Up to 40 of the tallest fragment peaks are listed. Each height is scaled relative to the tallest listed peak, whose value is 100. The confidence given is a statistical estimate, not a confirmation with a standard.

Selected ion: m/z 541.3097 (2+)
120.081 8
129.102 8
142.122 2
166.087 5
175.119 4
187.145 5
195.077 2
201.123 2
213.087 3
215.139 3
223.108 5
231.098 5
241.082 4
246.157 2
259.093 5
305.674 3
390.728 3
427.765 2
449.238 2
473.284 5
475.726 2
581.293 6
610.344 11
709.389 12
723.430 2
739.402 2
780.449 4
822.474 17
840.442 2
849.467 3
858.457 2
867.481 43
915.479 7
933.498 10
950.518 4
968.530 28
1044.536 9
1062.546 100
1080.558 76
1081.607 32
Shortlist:
#1 ITSGLHNIAR: 99%
PTMs: none
Elemental formula: C46H80N16O14
Theoretical neutral mass: 1080.6040 Da
Error: +0.8 ppm
Explained intensity: 34%
Bond coverage: 8 of 9
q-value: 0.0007
Taxon: Homo sapiens
Measured neutral mass: 1080.605 Da
Assignments:
120.081 8 ?
129.102 8 ?
142.122 2 ?
166.087 5 ?
175.119 4 y(1)
187.145 5 a(2)
195.077 2 ?
201.123 2 ?
213.087 3 ?
215.139 3 b(2)
223.108 5 ?
231.098 5 ?
241.082 4 ?
246.157 2 y(2)
259.093 5 ?
305.674 3 y(5)^2
390.728 3 y(7)^2
427.765 2 ?
449.238 2 ?
473.284 5 y(4)
475.726 2 ?
581.293 6 ?
610.344 11 y(5)
709.389 12 ?
723.430 2 y(6)
739.402 2 ?
780.449 4 y(7)
822.474 17 ?
840.442 2 ?
849.467 3 y(8)-H2O
858.457 2 ?
867.481 43 y(8)
915.479 7 ?
933.498 10 ?
950.518 4 y(9)-H2O
968.530 28 y(9)
1044.536 9 ?
1062.546 100 ?
1080.558 76 ?
1081.607 32 p
Probable co-eluting peptide: EEIKKETGF (2+, m/z 540.78): y(1) 166.087, y(2) 223.108, b(2) 259.093, y(5) 581.293, y(6) 709.389, y(7) 822.474, b(7) 858.457, b(8) 915.479

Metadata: The biological material was derived from Homo sapiens. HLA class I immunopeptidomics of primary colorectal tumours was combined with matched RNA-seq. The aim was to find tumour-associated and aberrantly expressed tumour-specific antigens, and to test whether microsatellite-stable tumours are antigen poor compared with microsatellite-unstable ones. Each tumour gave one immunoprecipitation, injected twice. Recorded for this sample: material: primary tumor tissue (colon); clinical group: colorectal adenocarcinoma; extract: HLA class I peptides (W6/32 immunoprecipitation). Was there a digestion step? No, the peptides were measured without protease treatment. Measured on Orbitrap Ascend.